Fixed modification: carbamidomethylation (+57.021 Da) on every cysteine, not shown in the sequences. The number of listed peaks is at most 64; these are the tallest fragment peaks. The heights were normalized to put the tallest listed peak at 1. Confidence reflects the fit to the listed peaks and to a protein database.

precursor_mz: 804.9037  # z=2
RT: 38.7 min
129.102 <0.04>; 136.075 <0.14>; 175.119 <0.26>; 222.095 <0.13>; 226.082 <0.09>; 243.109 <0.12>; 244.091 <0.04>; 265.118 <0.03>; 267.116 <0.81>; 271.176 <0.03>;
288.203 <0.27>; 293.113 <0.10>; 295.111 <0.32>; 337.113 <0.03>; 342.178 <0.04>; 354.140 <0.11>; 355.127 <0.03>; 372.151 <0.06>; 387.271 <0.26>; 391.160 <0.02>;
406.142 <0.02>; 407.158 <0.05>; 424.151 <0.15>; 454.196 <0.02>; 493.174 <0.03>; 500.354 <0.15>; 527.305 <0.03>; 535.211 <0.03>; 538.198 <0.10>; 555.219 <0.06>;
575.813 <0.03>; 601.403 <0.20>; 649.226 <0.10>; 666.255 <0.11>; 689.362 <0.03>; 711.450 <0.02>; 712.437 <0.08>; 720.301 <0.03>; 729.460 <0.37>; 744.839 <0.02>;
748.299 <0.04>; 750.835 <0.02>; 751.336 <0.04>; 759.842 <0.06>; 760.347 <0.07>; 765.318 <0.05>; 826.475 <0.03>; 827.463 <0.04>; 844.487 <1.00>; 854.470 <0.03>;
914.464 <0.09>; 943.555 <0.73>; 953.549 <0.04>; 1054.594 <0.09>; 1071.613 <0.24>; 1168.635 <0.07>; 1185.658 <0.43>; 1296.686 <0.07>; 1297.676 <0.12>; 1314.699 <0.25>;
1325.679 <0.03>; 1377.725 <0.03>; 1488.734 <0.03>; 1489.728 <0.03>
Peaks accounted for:
y(1): 175.119
y(2): 288.203
y(3): 387.271
y(4): 500.354
y(5): 601.403
y(6): 729.460
y(7): 844.487
y(8): 943.555
y(9): 1071.613
y(10): 1185.658
y(11): 1314.699
b(2): 295.111
b(3): 424.151
b(4): 538.198
b(5): 666.255
b(6): 765.318
y(2)-NH3: 271.176
y(6)-H2O: 711.450
y(6)-NH3: 712.437
y(7)-H2O: 826.475
y(7)-NH3: 827.463
y(9)-NH3: 1054.594
y(9)-H2O^2: 527.305
y(10)-NH3: 1168.635
y(11)-H2O: 1296.686
y(11)-NH3: 1297.676
b(3)-H2O: 406.142
b(5)-NH3: 649.226
b(6)-NH3: 748.299
a(2): 267.116
int(EN-H2O): 226.082
int(NQ): 243.109
int(EN): 244.091
int(YE-CO): 265.118
int(YE): 293.113
int(NQV): 342.178
int(ENQ-H2O): 354.140
int(ENQ): 372.151
int(YEN): 407.158
int(YENQ): 535.211
immonium Y: 136.075
ID: MYENQVN[Deamidated]QTLVIR
Estimated probability: 0.99
Not ruled out: none
Modified residues: deamidation on N7
Chemical formula: C69H113N19O23S
Precursor mass error: -3.0 ppm
Bond coverage: 11 of 12
Protein match: Protocadherin alpha-10 (PCDHA10, Q9Y5I2)
Protein positions: 250-262
Organism: Homo sapiens
Precursor neutral mass: 1607.793 Da

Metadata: Biological source: Homo sapiens. Proteins were digested with trypsin. Precursors were fragmented using HCD.